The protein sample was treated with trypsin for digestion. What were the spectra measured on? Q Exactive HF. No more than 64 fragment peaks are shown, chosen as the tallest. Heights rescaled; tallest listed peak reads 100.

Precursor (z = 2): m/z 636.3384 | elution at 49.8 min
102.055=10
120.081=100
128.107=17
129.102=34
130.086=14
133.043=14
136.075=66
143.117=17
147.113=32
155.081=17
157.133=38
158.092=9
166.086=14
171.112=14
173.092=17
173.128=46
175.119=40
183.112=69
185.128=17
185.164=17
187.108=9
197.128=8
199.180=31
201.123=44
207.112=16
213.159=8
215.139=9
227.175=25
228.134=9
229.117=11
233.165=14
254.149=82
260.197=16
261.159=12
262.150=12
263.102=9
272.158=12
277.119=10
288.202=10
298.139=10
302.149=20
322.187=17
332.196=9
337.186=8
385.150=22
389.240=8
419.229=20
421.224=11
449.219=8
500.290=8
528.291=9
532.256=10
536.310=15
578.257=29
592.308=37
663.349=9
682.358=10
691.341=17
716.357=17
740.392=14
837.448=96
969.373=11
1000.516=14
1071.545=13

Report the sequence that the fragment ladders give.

From precursor m/z 636.3384 and charge 2+, the neutral mass comes to 1270.662 Da.

The y ladder begins at 19.018 (water plus a proton) and is read from the C-terminus:
y1 147.113: +128.095 = K
y2 260.197: +113.084 = L/I
y3 389.240: +129.043 = E
y4 536.310: +147.070 = F
y6 740.392: +204.082 = possibly F + G
y7 837.448: +97.056 = P
y8 1000.516: +163.068 = Y
y9 1071.545: +71.029 = A
What is left from the last y ion to MH+: 200.12 = possibly L/I + S, or T + V

In the b series, reading runs from the N-terminus and begins at a proton (1.007):
b2 201.123: +200.116 = possibly L/I + S, or T + V
b3 272.158: +71.035 = A

So far the sequence reads [gap 200.116]AYP[gap 204.082]FELK, with masses in place of the unread parts. Any L could be I.

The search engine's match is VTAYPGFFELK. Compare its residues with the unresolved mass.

VT weighs 200.116, for the gap of 200.116.
GF weighs 204.090, for the gap of 204.082.
Its calculated mass is 1270.660 Da, and the precursor gives 1270.662.

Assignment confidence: very high
Fragment ions:
102.055  imm(E)
120.081  imm(F)
129.102  y1-H2O
130.086  y1-NH3
136.075  imm(Y)
147.113  y1
155.081  int. PG
173.092  int. TA
173.128  a2
183.112  b2-H2O
201.123  b2
254.149  b3-H2O
260.197  y2
272.158  b3
277.119  int. FE
302.149  int. PGF
389.240  y3
419.229  y7²⁺
449.219  int. PGFF
536.310  y4
578.257  int. PGFFE
691.341  int. PGFFEL
740.392  y6
837.448  y7
1000.516  y8
1071.545  y9